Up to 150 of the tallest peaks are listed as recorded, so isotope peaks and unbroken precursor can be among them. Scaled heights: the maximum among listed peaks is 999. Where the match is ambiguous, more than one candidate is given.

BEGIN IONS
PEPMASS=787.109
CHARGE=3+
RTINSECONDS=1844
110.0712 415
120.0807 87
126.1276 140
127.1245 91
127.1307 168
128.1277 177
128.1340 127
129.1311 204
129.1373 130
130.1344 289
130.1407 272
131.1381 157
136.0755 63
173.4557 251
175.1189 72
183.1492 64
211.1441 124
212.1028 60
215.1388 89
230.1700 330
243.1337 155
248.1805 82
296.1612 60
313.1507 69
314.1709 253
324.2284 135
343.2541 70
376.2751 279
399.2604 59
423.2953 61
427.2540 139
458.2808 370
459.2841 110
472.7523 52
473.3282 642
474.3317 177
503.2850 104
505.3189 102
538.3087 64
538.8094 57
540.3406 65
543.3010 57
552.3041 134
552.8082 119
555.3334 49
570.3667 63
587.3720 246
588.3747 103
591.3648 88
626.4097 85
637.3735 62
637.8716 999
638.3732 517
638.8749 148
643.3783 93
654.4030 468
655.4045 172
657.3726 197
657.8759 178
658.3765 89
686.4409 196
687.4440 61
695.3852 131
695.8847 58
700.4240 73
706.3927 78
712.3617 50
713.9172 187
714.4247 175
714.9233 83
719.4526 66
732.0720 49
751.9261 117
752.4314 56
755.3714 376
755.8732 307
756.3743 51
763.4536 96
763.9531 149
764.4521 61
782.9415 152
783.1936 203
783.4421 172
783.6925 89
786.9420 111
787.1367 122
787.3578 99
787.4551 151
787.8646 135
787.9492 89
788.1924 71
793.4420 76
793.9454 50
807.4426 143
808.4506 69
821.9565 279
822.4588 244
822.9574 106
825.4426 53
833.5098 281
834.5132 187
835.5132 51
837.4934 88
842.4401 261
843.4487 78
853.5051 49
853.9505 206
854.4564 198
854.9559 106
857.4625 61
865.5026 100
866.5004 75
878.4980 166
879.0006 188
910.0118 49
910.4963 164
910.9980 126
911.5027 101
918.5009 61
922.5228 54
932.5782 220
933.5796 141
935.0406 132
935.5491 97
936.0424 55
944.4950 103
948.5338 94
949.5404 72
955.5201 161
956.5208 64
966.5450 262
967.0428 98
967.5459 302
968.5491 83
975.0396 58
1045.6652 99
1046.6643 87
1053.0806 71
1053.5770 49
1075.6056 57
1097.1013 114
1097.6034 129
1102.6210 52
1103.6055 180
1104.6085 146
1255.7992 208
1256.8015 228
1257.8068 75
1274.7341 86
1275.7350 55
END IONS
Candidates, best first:
* ELAILLGM[Oxidation]LDPAEK[TMT6plex]DEK[TMT6plex] | 99%
PTMs: oxidation on M8, a TMT 6/10/11-plex tag on K14 and a TMT 6/10/11-plex tag on K17
Calculated monoisotopic mass: 2358.3122 Da
Protein: Peroxiredoxin-6 (PRDX6, P30041)
Position in protein: 109-125
Organism: Homo sapiens
Observed mass: 2358.305 Da
Stretches of unproven order: E1-L2, P11-D15
Annotated peaks:
- 376.2751: y1
- 505.3189: y2
- 1274.7341: y7
- 637.8716: y7²⁺
- 695.3852: y8²⁺
- 751.9261: y9²⁺
- 825.4426: y10²⁺
- 853.9505: y11²⁺
- 910.4963: y12²⁺
- 243.1337: b2
- 314.1709: b3
- 427.2540: b4
- 540.3406: b5
- 793.4420: y10-CH4SO²⁺
- 821.9565: y11-CH4SO²⁺
- 878.4980: y12-CH4SO²⁺
- 296.1612: b3-H2O
- 215.1388: a2
- 399.2604: a4
- 230.1700: intact tag
- 126.1276: reporter ion
- 127.1245: reporter ion
- 127.1307: reporter ion
- 128.1277: reporter ion
- 128.1340: reporter ion
- 129.1311: reporter ion
- 129.1373: reporter ion
- 130.1344: reporter ion
- 130.1407: reporter ion
- 131.1381: reporter ion
- 638.3732: y7²⁺ isotope
- 638.8749: y7²⁺ 2nd isotope
- 695.8847: y8²⁺ isotope
- 752.4314: y9²⁺ isotope
- 793.9454: y10-CH4SO²⁺ isotope
- 822.4588: y11-CH4SO²⁺ isotope
- 822.9574: y11-CH4SO²⁺ 2nd isotope
- 854.4564: y11²⁺ isotope
- 854.9559: y11²⁺ 2nd isotope
- 879.0006: y12-CH4SO²⁺ isotope
- 910.9980: y12²⁺ isotope
- 911.5027: y12²⁺ 2nd isotope
- 1275.7350: y7 isotope

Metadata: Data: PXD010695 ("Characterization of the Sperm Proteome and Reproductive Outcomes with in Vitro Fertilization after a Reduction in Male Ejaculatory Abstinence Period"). Material from Homo sapiens was analysed. Sample details: material: sperm from semen; clinical group: normal. enzyme=trypsin. The fragmentation method was HCD, and the measurements were made on Orbitrap Fusion.